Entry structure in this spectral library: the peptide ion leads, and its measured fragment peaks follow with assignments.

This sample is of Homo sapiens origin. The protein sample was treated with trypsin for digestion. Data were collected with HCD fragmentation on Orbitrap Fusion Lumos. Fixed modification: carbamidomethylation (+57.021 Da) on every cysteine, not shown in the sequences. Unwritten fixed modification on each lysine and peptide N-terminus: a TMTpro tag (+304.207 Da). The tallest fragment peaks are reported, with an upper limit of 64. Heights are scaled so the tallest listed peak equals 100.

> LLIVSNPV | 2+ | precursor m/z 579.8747
110.07: 1.9
139.09: 2.3
167.08: 3.6
169.10: 1.2
169.13: 2.9
178.40: 1.8
178.41: 16.3
202.08: 1.5 int(SN)
215.14: 100.0 y2
225.12: 1.5
230.17: 1.8
253.12: 2.0
282.18: 1.2
295.13: 15.8
305.21: 3.1 cleaved tag
312.16: 2.2 y3-NH3
329.18: 1.7 y3
381.18: 1.6
390.30: 3.9 a1
418.30: 22.5 b1
451.32: 1.7
452.28: 1.3
503.39: 2.5 a2
531.38: 56.1 b2
562.35: 1.4
616.47: 4.9 a3
644.47: 65.8 b3
715.54: 2.2 a4
743.54: 25.3 b4
802.57: 1.3 a5
812.56: 16.8 b5-H2O
829.58: 1.2
830.57: 13.4 b5
847.59: 2.8
881.58: 2.5
898.61: 2.0
899.59: 2.9
916.62: 3.9 a6
926.60: 7.1 b6-H2O
927.59: 1.9 b6-NH3
944.61: 10.7 b6
Confidence: fairly high
Other contenders: LIIVSNPV - very low

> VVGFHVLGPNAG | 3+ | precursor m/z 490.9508
110.07: 35.2 immonium H
120.08: 3.1 immonium F
147.08: 9.5 y2
155.08: 1.3 int(GP)
167.08: 1.2
178.40: 10.3
178.41: 11.9
184.11: 1.3 int(PN-CO)
209.14: 1.0 int(HV-CO)
212.10: 5.5 int(PN)
224.10: 1.1
237.13: 1.3 int(HV)
238.12: 6.8
241.13: 1.2
269.12: 3.7 int(GPN)
295.14: 2.0
305.21: 1.4 cleaved tag
341.15: 5.1 y4-NH3
342.15: 1.5 int(GFH)
376.29: 2.2 a1
382.21: 1.0 int(LGPN)
398.17: 2.6 y5-NH3
400.76: 1.5
404.28: 11.3 b1
408.26: 1.2
408.76: 19.8
422.25: 3.9
422.75: 100.0 b5 2+
441.22: 2.1 int(VGFH)
451.32: 1.2
458.29: 5.0
463.28: 1.4 b6-H2O 2+
472.29: 29.6 b6 2+
503.35: 2.5 b2
514.83: 1.8
528.83: 9.7 b7 2+
554.31: 1.5
557.34: 26.1 b8 2+
560.37: 10.5 b3
640.38: 1.3
662.89: 2.2 b10 2+
679.45: 6.4 a4
706.44: 2.2
707.44: 56.2 b4
816.51: 1.7 a5
844.50: 8.5 b5
943.57: 2.8 b6
Confidence: high

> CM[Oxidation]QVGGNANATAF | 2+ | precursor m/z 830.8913
145.10: 1.1
166.09: 1.4 y1
172.42: 1.0
173.09: 1.3
178.41: 100.0
178.41: 9.3
178.42: 3.7
186.09: 1.2
199.79: 1.3
213.83: 1.1
229.09: 1.4
237.08: 1.2
245.00: 1.2
246.13: 1.0
323.13: 1.2
340.16: 1.5
370.67: 1.6
406.21: 1.3
428.19: 1.1
465.25: 1.3 b1
468.45: 1.2
552.88: 1.0
569.77: 5.6
612.28: 1.9 b2
630.24: 1.2
662.31: 2.8
676.34: 1.8 b3-CH4SO
740.34: 5.5 b3
775.41: 2.3 b4-CH4SO
834.38: 1.2
839.41: 8.4 b4
881.52: 1.4
896.43: 2.7 b5
929.41: 2.8
953.45: 2.3 b6
1049.61: 1.2
1067.49: 4.0 b7
1138.52: 1.5 b8
1182.36: 1.2
1252.57: 1.7 b9
1409.51: 1.5
1499.85: 2.3
Confidence: high